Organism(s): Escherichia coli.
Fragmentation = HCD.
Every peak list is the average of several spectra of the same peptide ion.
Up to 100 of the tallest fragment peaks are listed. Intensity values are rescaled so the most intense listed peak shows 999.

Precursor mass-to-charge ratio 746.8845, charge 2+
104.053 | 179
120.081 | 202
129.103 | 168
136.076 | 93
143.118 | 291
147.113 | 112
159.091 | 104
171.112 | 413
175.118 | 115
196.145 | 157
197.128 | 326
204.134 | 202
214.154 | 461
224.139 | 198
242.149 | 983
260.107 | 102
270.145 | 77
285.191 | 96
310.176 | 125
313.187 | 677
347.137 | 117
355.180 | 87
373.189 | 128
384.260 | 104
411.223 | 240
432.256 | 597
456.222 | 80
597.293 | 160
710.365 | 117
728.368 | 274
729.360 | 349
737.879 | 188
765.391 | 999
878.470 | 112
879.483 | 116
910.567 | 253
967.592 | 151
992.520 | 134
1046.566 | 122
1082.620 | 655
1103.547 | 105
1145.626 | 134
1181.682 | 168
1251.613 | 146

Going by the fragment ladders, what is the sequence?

The uncharged mass of the precursor at m/z 746.8845 (2+) is 1491.754 Da.

y ladder, starting at 19.018 for water plus a proton, read from the C-terminus:
y1 147.113: +128.095 = K
y2 310.176: +163.063 = Y
y3 411.223: +101.047 = T
y4 597.293: +186.070 = W
y6 765.391: +168.098 = a mass that would fit A + P
y7 878.470: +113.079 = L/I
y8 992.520: +114.050 = N
y10 1251.613: +259.093 = a mass that would fit C + R, or M + Q
Mass difference, last y ion to MH+: 241.15 = a mass that would fit L/I + Q

The b series is read from the N-terminus and starts from a proton (1.007):
b2 242.149: +241.142 = a mass that would fit L/I + Q
b3 373.189: +131.040 = M
b 728.368: +355.179 = a gap, not read here

Joining the ladders at b 373.189 and y 992.520: 128.06 = Q

What the steps support is [241.142]MQNL[168.098]WTYK; they leave the rest open. L = Leu or Ile.

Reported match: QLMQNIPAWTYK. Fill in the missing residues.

- QL: calculated 241.143, observed 241.142
- PA: calculated 168.090, observed 168.098
Total: 1491.754 Da calculated, 1491.754 Da from the precursor.

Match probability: 99%
Peak assignments:
mz,ion
104.053,imm M
129.103,y1-H2O+
136.076,imm Y
147.113,y1+
159.091,imm W
214.154,a2+
224.139,b2-H2O+
242.149,b2+
260.107,internal MQ
310.176,y2+
355.180,b3-H2O+
373.189,b3+
411.223,y3+
456.222,internal PAWT
597.293,y4+
710.365,b6-H2O+
728.368,b6+
737.879,precursor-H2O++
765.391,y6+
878.470,y7+
879.483,y7+ isotope
992.520,y8+
1103.547,y9-NH3+
1251.613,y10+